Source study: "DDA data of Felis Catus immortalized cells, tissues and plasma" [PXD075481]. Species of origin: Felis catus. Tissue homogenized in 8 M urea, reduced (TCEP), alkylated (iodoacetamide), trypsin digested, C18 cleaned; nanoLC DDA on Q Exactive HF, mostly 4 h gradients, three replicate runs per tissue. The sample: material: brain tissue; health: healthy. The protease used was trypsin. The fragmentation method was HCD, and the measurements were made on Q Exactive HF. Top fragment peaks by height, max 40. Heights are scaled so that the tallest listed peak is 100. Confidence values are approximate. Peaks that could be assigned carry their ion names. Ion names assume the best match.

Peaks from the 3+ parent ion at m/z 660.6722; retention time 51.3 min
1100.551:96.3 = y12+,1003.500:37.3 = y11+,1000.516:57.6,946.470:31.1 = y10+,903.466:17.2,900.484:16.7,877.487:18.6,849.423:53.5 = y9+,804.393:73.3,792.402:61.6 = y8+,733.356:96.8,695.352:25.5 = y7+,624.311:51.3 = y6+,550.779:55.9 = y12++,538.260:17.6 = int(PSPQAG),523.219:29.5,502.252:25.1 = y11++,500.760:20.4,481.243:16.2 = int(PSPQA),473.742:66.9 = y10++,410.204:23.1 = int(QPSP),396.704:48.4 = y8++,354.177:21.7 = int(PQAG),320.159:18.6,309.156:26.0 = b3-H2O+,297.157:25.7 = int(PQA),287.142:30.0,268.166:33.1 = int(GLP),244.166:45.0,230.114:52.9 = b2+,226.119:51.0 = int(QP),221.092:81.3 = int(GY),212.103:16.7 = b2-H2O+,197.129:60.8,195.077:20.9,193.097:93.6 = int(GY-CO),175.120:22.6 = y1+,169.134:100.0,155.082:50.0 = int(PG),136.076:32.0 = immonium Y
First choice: TQPSPQAGLPGPGPAGYSAAR (90%)
Theoretical neutral mass: 1978.9861 Da | Precursor mass error: +4.4 ppm | Explained intensity: 65% | Bond coverage: 9 of 20 | Taxon: Felis catus | Precursor neutral mass: 1978.995 Da